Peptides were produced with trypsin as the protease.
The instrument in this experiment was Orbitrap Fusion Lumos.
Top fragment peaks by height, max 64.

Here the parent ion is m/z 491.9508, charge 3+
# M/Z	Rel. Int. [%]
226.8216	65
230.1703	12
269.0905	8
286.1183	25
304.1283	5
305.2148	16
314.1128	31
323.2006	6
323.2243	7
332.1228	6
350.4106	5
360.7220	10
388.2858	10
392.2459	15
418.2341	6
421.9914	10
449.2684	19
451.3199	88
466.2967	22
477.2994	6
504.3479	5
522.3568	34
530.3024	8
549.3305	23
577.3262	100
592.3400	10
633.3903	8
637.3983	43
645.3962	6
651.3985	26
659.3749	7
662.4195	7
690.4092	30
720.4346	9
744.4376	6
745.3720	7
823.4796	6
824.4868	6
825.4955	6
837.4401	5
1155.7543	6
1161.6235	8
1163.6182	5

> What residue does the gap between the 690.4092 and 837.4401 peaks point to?
The step is 147.0309; methionine (M) with oxidation has residue mass 147.0354 and matches it.

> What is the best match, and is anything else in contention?
* [TMTpro]-SGQIM[Oxidation]WK[TMTpro] [very strong, 99%]

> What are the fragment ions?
{"b3": 577.3262, "y1": 451.3199, "y2": 637.3983, "b4": 690.4092, "a3": 549.3305, "b2": 449.2684, "tag ion": 305.2148, "b1": 392.2459, "y3-CH4SO": 720.4346, "a4": 662.4195, "b5": 837.4401}

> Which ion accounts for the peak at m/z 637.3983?
The peak at m/z 637.3983 comes from y2, that is, the last 2 residues (WK), charge 1+.

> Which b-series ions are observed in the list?
b1, b2, b3, b4 and b5.